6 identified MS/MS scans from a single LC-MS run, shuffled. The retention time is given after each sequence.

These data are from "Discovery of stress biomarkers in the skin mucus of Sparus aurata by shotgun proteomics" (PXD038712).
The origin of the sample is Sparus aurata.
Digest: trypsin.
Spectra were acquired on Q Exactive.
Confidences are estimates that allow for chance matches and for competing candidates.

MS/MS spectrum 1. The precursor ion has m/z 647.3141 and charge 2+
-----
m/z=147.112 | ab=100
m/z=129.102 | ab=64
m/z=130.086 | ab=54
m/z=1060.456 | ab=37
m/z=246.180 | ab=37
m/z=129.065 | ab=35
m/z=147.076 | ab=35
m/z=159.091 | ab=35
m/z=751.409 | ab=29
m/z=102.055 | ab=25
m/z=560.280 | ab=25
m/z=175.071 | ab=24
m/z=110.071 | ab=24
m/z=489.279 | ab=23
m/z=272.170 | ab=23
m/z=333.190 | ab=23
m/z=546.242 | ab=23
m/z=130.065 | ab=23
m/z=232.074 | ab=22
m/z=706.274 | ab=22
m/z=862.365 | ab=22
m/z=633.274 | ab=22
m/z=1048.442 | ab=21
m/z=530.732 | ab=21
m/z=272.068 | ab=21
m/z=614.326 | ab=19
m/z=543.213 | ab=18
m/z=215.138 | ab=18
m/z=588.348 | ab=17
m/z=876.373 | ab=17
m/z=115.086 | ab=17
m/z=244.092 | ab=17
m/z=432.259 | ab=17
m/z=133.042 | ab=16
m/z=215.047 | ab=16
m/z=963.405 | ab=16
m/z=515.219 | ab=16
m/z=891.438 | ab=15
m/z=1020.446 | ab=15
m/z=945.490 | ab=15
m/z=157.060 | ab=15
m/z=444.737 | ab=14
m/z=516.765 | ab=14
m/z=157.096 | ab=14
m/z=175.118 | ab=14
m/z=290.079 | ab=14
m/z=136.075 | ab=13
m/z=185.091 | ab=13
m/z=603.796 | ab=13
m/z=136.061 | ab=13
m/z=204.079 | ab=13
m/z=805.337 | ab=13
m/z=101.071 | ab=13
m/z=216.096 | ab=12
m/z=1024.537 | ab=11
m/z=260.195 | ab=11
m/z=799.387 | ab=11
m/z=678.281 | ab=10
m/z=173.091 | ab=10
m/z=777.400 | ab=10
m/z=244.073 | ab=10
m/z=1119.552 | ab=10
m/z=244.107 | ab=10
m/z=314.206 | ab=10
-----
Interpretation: SSSSGHYVGWVK (99%)
Interpreted peaks: 110.071 is imm H, 129.102 is y1-H2O, 130.086 is y1-NH3, 136.075 is imm Y, 147.076 is a2, 147.112 is y1, 157.060 is b2-H2O, 157.096 is int(VG), 159.091 is imm W, 175.071 is b2, 244.092 is b3-H2O, 244.107 is int(GW), 246.180 is y2, 432.259 is y3, 444.737 is y7 2+, 489.279 is y4, 515.219 is a6, 516.765 is y9 2+, 543.213 is b6, 560.280 is y10 2+, 588.348 is y5, 603.796 is y11 2+, 678.281 is a7, 706.274 is b7, 751.409 is y6, 805.337 is b8, 862.365 is b9, 945.490 is y8, 1020.446 is a10, 1048.442 is b10, 1119.552 is y10
Likely also present: AC[Carbamidomethyl]PSGWSPC[Carbamidomethyl]GGR (2+, m/z 646.27): 175.118 is y1, 232.074 is b2, 546.242 is y5, 633.274 is y6, 876.373 is y8, 963.405 is y9, 1060.456 is y10
Retention time: 38.1 min

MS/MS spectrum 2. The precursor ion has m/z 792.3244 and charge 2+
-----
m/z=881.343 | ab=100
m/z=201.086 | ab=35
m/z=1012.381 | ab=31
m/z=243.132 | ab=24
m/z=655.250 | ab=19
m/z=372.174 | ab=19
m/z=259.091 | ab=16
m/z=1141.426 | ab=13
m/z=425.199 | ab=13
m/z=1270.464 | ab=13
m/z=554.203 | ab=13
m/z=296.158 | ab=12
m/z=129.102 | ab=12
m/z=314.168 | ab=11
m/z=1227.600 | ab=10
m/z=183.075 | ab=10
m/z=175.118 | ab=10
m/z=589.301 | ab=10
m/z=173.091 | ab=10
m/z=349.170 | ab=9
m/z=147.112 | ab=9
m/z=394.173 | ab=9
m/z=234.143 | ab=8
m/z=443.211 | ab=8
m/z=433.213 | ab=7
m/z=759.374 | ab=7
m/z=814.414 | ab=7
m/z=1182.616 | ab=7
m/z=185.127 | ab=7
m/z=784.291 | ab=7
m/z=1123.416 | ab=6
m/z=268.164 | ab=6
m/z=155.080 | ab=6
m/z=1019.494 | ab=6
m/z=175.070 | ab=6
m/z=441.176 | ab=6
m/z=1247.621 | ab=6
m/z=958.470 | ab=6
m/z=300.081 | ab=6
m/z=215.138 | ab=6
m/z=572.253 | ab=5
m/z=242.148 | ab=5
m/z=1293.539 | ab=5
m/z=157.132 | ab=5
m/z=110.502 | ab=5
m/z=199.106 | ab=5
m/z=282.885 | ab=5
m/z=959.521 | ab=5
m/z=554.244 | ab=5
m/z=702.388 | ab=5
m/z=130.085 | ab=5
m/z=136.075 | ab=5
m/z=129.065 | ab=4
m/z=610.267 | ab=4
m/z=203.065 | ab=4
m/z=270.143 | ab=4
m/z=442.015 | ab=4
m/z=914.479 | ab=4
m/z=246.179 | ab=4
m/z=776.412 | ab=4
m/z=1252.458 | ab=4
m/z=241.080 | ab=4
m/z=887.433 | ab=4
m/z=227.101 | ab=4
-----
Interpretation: EALEEMPETC[Carbamidomethyl]C[Carbamidomethyl]SK (99%)
Interpreted peaks: 129.102 is y1-H2O, 130.085 is y1-NH3, 147.112 is y1, 157.132 is int(AL-CO), 173.091 is a2, 183.075 is b2-H2O, 185.127 is int(AL), 199.106 is int(PE-CO), 201.086 is b2, 215.138 is int(LE-CO), 227.101 is int(PE), 234.143 is y2, 241.080 is int(EE-H2O), 243.132 is int(LE), 259.091 is int(EE), 296.158 is b3-H2O, 314.168 is b3, 372.174 is int(LEE), 394.173 is y3, 425.199 is b4-H2O, 441.176 is y7 2+, 443.211 is b4, 554.203 is y4, 554.244 is b5-H2O, 572.253 is b5, 655.250 is y5, 784.291 is y6, 881.343 is y7, 1012.381 is y8, 1123.416 is y9-H2O, 1141.426 is y9, 1252.458 is y10-H2O, 1270.464 is y10
Retention time: 46.5 min

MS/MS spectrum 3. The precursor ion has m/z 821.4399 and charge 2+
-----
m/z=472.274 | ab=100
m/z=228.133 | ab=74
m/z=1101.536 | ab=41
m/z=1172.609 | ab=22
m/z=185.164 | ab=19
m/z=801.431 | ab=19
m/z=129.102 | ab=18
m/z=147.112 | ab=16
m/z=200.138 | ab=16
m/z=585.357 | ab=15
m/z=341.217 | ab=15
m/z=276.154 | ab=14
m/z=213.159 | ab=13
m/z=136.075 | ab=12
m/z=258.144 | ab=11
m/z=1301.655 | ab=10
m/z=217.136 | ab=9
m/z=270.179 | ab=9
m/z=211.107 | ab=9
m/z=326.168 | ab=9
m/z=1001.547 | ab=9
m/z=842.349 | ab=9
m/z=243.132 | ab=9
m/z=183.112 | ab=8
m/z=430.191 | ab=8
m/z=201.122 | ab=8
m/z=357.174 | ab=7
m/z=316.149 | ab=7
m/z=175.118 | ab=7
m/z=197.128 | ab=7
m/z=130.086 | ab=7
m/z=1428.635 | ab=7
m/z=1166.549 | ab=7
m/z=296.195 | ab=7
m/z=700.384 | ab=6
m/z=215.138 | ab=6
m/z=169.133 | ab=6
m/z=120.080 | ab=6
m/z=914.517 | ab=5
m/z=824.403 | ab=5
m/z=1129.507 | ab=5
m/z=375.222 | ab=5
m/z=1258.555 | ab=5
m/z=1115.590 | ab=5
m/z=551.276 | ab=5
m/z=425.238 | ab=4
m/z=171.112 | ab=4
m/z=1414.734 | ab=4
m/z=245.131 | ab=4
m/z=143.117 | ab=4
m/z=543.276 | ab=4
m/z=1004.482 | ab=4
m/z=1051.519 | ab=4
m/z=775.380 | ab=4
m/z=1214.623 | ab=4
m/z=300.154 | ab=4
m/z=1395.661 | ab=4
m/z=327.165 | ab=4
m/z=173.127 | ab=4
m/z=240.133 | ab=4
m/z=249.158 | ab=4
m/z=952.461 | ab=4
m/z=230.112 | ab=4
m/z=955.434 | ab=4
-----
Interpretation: INLEGNSITDIPVEK (99%)
Interpreted peaks: 129.102 is y1-H2O, 130.086 is y1-NH3, 147.112 is y1, 169.133 is int(PV-CO), 173.127 is int(SI-CO), 183.112 is int(SI-H2O), 197.128 is int(PV), 200.138 is a2, 201.122 is int(SI), 211.107 is b2-NH3, 215.138 is int(IT), 228.133 is b2, 243.132 is int(LE), 258.144 is y2-H2O, 276.154 is y2, 300.154 is int(LEG), 326.168 is int(DIP), 341.217 is b3, 357.174 is int(NLE), 375.222 is y3, 425.238 is int(DIPV), 472.274 is y4, 585.357 is y5, 700.384 is y6, 801.431 is y7, 914.517 is y8, 1001.547 is y9, 1115.590 is y10, 1172.609 is y11, 1301.655 is y12, 1414.734 is y13
Retention time: 95.7 min

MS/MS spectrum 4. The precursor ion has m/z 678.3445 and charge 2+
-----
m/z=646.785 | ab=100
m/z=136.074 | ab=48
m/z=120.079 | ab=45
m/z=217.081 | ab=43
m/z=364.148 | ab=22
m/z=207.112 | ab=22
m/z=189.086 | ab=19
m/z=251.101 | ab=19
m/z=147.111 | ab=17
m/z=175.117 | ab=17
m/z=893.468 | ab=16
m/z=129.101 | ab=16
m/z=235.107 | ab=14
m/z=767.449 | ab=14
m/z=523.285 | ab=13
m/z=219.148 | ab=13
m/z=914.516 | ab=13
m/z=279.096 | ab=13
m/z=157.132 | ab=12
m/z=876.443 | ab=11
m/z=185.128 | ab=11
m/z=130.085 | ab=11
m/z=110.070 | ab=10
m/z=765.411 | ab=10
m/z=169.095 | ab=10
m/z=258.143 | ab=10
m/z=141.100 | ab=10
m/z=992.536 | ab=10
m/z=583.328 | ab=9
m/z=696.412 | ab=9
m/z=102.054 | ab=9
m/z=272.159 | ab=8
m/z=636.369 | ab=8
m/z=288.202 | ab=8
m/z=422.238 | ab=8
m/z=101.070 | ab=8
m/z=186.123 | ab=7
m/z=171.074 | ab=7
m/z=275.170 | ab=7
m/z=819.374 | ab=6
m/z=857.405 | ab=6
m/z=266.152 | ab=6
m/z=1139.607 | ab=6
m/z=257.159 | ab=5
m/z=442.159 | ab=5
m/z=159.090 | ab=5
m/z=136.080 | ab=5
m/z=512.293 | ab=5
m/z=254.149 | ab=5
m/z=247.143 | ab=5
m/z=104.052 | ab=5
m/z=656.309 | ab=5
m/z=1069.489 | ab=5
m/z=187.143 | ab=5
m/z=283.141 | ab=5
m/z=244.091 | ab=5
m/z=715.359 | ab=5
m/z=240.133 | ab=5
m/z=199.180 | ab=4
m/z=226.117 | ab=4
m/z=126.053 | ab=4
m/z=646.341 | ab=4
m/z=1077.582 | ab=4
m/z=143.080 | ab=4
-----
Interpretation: SEFVQEITFQK (99%)
Interpreted peaks: 101.070 is imm Q, 102.054 is imm E, 120.079 is imm F, 129.101 is y1-H2O, 130.085 is y1-NH3, 147.111 is y1, 189.086 is a2, 217.081 is b2, 257.159 is y2-H2O, 258.143 is y2-NH3, 275.170 is y2, 364.148 is b3, 422.238 is y3, 523.285 is y4, 636.369 is y5, 765.411 is y6, 876.443 is y7-NH3, 893.468 is y7, 992.536 is y8, 1139.607 is y9
Retention time: 91.2 min

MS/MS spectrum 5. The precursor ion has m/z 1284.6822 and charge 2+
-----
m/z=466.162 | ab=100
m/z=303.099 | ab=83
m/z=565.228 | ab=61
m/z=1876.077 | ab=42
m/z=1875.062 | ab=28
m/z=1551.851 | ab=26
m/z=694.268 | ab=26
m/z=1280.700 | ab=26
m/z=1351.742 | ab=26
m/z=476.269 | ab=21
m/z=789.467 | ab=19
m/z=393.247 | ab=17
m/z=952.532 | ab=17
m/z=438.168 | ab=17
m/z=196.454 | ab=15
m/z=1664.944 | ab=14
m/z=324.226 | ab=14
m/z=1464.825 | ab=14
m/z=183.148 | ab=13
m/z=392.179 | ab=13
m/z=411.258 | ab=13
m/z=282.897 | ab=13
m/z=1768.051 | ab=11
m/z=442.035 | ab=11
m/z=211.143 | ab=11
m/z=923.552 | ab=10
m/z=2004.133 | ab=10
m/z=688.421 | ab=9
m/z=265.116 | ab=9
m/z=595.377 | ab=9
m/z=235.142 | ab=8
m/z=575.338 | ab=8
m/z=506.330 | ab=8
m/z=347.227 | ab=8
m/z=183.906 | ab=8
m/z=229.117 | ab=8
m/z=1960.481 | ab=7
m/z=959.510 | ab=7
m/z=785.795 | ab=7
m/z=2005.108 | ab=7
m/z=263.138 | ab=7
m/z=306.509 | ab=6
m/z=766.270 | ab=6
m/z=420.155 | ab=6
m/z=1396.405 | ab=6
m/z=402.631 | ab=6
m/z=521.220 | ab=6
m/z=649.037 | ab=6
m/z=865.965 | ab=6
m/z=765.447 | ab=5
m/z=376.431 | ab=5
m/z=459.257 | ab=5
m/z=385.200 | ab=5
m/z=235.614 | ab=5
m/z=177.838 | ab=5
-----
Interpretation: [Acetyl]-MEYVEPILSIASQIYTLVETVK (99%)
Interpreted peaks: 183.148 is int(PI-CO), 211.143 is int(PI), 229.117 is int(VE), 235.142 is int(YV-CO), 263.138 is int(YV), 265.116 is int(YT), 303.099 is b2, 324.226 is int(PIL), 347.227 is y3, 392.179 is int(EYV), 411.258 is int(PILS), 438.168 is a3, 466.162 is b3, 476.269 is y4, 521.220 is int(EYVE), 565.228 is b4, 575.338 is y5, 595.377 is int(PILSIA), 688.421 is y6, 694.268 is b5, 789.467 is y7, 952.532 is y8, 1280.700 is y11, 1351.742 is y12, 1464.825 is y13, 1551.851 is y14, 1664.944 is y15, 1875.062 is y17, 1876.077 is y17 iso1, 2004.133 is y18
Retention time: 159.7 min

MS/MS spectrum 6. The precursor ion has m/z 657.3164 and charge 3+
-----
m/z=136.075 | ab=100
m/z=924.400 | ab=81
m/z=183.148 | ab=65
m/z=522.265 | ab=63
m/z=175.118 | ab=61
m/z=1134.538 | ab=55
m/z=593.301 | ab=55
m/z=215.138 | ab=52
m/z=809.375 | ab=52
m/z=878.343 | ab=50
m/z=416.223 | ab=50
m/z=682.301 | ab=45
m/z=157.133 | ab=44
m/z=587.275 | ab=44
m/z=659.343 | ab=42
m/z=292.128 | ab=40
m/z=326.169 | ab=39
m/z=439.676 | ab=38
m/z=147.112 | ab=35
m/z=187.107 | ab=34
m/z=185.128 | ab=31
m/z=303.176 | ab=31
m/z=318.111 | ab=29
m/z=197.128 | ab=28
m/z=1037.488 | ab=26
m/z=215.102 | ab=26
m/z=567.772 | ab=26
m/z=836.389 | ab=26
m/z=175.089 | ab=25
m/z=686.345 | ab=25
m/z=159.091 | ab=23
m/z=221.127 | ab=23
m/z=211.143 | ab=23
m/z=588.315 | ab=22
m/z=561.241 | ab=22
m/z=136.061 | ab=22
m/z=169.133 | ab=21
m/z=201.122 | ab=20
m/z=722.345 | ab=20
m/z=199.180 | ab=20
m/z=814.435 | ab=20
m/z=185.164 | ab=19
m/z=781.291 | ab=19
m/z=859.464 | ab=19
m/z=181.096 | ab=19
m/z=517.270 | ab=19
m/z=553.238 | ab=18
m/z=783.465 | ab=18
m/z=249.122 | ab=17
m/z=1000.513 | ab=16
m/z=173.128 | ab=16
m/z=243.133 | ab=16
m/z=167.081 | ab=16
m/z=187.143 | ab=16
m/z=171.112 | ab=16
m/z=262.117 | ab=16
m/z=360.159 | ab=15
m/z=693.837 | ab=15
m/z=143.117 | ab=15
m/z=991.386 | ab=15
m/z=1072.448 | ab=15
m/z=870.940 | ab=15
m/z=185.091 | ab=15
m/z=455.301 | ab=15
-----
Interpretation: YQFNPSVPLDSEAPSYR (99%)
Interpreted peaks: 136.075 is imm Y, 175.118 is y1, 292.128 is b2, 326.169 is int(PLD), 522.265 is y4, 553.238 is b4, 567.772 is y10 2+, 593.301 is y5, 722.345 is y6, 809.375 is y7, 836.389 is b7, 924.400 is y8, 1037.488 is y9, 1134.538 is y10
Retention time: 102.4 min